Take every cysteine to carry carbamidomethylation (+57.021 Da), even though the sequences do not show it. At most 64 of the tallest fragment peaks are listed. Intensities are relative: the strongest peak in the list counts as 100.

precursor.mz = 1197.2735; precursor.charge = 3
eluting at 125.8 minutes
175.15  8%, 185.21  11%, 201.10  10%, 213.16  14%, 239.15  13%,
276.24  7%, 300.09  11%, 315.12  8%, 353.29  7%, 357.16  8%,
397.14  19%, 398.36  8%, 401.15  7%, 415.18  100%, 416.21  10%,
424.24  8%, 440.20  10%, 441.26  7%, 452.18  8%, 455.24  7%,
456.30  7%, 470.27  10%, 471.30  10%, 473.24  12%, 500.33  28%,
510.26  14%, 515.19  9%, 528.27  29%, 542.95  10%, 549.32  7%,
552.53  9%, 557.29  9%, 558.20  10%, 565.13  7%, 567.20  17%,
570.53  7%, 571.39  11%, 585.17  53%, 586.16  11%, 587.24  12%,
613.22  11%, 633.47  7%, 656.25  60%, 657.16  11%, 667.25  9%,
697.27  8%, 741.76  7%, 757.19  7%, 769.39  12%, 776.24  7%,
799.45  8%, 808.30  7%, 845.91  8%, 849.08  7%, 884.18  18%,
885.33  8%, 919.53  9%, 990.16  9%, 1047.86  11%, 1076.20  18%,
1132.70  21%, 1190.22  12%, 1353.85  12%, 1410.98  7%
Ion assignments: {"473.24": "y4", "587.24": "y5 +N", "845.91": "y15++", "919.53": "y16++ +F", "1047.86": "y19++ +NAA", "1076.20": "y20++ +G", "1132.70": "y21++ +I", "1190.22": "y22++ +D", "1353.85": "y25++ +LTL", "213.16": "b2 +[+26.0157]-AD", "300.09": "b3 +S", "415.18": "b4 +D", "528.27": "b5 +I", "585.17": "b6 +G", "656.25": "b7 +A", "769.39": "b8 +L", "884.18": "b9 +D", "455.24": "y4-H2O", "799.45": "y7-H2O", "397.14": "b4-H2O", "510.26": "b5-H2O", "567.20": "b6-H2O", "185.21": "a2", "557.29": "a6", "416.21": "b4 isotope", "586.16": "b6 isotope", "657.16": "b7 isotope", "885.33": "b9 isotope"}
Possible sequences:
#1 [+26.0157]-ADSDIGALDLTLDIGNAAFSTVFSRPVTENPTQK - 90%
Theoretical neutral mass: 3588.7948 Da | Order not shown by the fragments: A1-D2, L10-L12, N16-A18, S20-E29, P31-K34

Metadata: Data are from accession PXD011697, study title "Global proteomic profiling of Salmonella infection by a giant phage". The sample analysed here came from Salmonella phage SPN3US. Sample conditions: material: cells; medium: M9CA medium with glucose. Protease for the digest: trypsin. The instrument used was Orbitrap Fusion Lumos. Fragment masses are of low resolution, good to about 0.5 m/z.